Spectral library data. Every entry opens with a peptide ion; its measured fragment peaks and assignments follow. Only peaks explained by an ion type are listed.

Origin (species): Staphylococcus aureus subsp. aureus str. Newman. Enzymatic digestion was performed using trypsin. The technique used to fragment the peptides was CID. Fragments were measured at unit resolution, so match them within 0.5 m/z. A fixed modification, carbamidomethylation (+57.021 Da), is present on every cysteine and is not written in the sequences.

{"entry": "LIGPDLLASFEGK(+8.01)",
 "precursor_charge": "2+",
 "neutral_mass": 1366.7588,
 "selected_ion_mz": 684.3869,
 "ions": [[341.2,2,"y3"],[468.4,3,"a5"],[478.4,3,"b5-H2O"],[488.3,5,"y4"],[496.4,8,"b5"],[542.8,19,"y10^2"],[571.3,75,"y11^2"],[575.4,15,"y5"],[609.4,6,"b6"],[627.9,16,"y12^2"],[646.5,27,"y6"],[675.3,17,"precursor-H2O^2"],[722.6,7,"b7"],[759.4,32,"y7"],[872.6,8,"y8"],[880.5,2,"b9"],[1084.7,17,"y10"],[1123.6,2,"y11-H2O"],[1141.7,100,"y11"],[1156.7,3,"b11"]]}
Chance of being right: 0.99

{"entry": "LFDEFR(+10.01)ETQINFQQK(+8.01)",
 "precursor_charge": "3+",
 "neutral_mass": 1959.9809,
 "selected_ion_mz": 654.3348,
 "ions": [[233.2,4,"a2"],[376.3,2,"b3"],[558.4,3,"y4"],[588.8,5,"b9^2"],[636.5,3,"b10-H2O^2"],[645.3,3,"b10^2"],[672.4,7,"y5"],[673.5,1,"y5 M+1"],[728.9,7,"y11^2"],[784.7,2,"y12-H2O^2"],[785.6,6,"y6"],[793.5,11,"y12^2"],[842.3,9,"y13-H2O^2"],[851.0,100,"y13^2"],[913.6,1,"y7"],[924.6,14,"y14^2"],[1048.6,1,"b8"],[1176.6,2,"b9"]]}
Chance of being right: 0.99